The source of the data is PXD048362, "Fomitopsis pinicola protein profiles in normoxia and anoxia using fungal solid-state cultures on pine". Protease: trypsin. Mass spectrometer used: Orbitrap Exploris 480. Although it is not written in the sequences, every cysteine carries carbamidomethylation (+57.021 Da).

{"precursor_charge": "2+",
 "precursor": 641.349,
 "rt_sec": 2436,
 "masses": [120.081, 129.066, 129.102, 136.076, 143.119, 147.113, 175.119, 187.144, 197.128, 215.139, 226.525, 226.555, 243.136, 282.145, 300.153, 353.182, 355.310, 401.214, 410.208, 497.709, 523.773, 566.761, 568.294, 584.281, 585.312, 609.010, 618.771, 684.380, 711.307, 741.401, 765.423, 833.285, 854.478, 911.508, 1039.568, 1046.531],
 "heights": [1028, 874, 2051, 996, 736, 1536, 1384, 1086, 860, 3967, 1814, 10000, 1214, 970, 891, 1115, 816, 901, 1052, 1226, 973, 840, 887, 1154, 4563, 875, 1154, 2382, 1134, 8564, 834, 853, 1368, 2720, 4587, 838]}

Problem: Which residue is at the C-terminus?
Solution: Arginine, i.e. R.

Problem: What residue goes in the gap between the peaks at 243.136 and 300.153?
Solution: They sit 57.017 apart, and that matches glycine (G) (residue mass 57.021).

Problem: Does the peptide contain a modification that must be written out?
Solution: None to report.

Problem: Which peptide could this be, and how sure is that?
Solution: EIGAGIGVGPNAAR
ID confidence: confident

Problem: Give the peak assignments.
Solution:
internal GA	129.066
y(1)	175.119
a(2)	215.139
b(2)	243.136
b(3)-H2O	282.145
b(3)	300.153
b(4)-H2O	353.182
b(5)-H2O	410.208
y(6)	585.312
y(7)	684.380
y(8)	741.401
y(9)	854.478
y(10)	911.508
y(12)	1039.568

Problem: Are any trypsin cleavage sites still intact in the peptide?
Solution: None.

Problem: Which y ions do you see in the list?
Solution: y1, y6, y7, y8, y9, y10 and y12.

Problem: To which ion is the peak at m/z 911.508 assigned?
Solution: It is y(10) at m/z 911.508: the last 10 residues (GIGVGPNAAR), charge 1+.